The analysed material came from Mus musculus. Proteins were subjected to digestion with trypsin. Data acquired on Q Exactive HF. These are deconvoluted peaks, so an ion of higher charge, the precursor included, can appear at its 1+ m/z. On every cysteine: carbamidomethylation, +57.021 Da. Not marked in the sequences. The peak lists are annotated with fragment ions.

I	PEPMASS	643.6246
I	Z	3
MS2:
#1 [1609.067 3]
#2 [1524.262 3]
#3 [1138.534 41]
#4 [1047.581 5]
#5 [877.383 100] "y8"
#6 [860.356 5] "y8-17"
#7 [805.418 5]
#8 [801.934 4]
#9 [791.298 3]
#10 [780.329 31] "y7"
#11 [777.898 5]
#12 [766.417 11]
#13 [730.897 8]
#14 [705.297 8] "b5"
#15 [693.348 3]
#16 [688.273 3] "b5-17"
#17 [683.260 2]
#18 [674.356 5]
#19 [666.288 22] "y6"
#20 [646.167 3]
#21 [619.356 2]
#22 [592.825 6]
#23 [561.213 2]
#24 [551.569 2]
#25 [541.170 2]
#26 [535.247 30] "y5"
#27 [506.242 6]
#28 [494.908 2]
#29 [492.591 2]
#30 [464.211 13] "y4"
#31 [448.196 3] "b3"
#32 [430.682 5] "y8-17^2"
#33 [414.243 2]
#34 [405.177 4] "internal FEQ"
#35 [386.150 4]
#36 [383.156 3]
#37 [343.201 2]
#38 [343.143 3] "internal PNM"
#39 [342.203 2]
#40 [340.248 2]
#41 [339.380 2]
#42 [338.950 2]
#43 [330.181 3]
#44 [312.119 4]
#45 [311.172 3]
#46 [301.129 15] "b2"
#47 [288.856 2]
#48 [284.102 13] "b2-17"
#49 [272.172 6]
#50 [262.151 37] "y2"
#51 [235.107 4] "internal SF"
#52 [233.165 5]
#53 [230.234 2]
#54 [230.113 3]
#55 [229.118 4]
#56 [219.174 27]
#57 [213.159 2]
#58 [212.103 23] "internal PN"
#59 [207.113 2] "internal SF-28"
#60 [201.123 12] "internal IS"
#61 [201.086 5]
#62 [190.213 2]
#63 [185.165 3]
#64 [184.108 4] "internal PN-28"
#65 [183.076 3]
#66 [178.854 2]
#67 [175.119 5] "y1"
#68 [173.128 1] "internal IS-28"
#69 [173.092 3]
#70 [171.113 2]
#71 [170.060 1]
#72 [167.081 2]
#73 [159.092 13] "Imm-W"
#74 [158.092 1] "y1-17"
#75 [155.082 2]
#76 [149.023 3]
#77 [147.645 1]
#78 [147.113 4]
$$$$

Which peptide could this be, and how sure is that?
WNFEQISFPNMASDSR (confidence 99%)

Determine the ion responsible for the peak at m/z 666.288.
mz=666.288; ion=y6; description=the last 6 residues (MASDSR), charge 1+

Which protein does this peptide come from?
tRNA-splicing endonuclease subunit Sen54 (Tsen54, Q8C2A2), residues 295 to 310.

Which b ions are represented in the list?
b2, b3 and b5.